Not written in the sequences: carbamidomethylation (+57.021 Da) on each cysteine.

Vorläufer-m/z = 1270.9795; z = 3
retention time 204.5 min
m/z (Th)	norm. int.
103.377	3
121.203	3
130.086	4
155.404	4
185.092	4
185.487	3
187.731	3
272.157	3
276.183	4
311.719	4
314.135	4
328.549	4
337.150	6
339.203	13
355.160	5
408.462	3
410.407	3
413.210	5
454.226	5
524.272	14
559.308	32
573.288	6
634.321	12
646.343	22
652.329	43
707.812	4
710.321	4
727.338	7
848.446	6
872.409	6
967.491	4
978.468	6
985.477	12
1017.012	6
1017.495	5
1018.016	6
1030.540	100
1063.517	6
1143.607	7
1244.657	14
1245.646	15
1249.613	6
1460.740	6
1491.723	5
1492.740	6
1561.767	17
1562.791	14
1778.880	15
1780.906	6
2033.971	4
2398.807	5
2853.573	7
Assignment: PSEPIQPVNTWEISSLPSSTVTSETLPSSLSPSVEK
Confidence in the match: 90%
Elemental formula: C167H268N40O61
Theoretical neutral mass: 3809.9099 Da
Mass error: +1.8 ppm
Backbone bonds with an ion: 16 of 35
From protein: Disks large homolog 1 (DLG1, Q12959)
Position in protein: 72-107
Peak annotations: 130.086 [y1-NH3] | 185.092 [b2] | 314.135 [b3] | 339.203 [internal-PIQ] | 524.272 [b5] | 559.308 [y5] | 573.288 [internal-PSSTVT] | 634.321 [b6-H2O] | 646.343 [y6] | 652.329 [b6] | 727.338 [internal-PVNTWE] | 848.446 [b8] | 1017.012 [y20 2+] | 1030.540 [y10] | 1063.517 [b10] | 1143.607 [y11] | 1244.657 [y12] | 1249.613 [b11] | 1460.740 [y14] | 1491.723 [b13] | 1561.767 [y15] | 1778.880 [b16]

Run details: Source species: Homo sapiens. Recorded for this sample: method: Q Exactive, LC-MS/MS. For digestion, trypsin was used. For these spectra the fragmentation method was HCD.